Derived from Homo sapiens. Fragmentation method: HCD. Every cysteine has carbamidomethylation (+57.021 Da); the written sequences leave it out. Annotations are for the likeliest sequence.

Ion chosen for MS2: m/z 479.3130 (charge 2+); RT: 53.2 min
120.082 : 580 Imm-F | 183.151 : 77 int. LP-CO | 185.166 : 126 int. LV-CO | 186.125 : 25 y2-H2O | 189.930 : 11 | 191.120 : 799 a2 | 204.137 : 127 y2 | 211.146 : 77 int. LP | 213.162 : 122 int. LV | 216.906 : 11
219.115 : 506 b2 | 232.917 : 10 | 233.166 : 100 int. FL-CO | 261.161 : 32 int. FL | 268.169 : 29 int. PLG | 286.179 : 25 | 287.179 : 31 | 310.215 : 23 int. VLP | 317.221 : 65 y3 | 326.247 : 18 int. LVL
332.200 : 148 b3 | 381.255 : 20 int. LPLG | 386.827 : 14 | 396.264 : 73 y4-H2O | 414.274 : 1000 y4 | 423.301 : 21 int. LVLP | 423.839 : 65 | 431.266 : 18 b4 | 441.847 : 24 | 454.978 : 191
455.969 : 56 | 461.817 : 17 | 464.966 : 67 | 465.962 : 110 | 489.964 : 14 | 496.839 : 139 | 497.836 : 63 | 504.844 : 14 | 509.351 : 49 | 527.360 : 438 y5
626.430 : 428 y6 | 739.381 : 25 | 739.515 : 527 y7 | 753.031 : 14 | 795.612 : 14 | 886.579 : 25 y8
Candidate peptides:
* AFLVLPLGK (prob. 99%)
Modified residues: none; Formula: C48H80N10O10; Bond coverage: 7 of 8; From protein: Coronin-1A (CORO1A, P31146); Location: 58-66; Neutral mass: 956.611 Da; Order taken from the database: G8-K9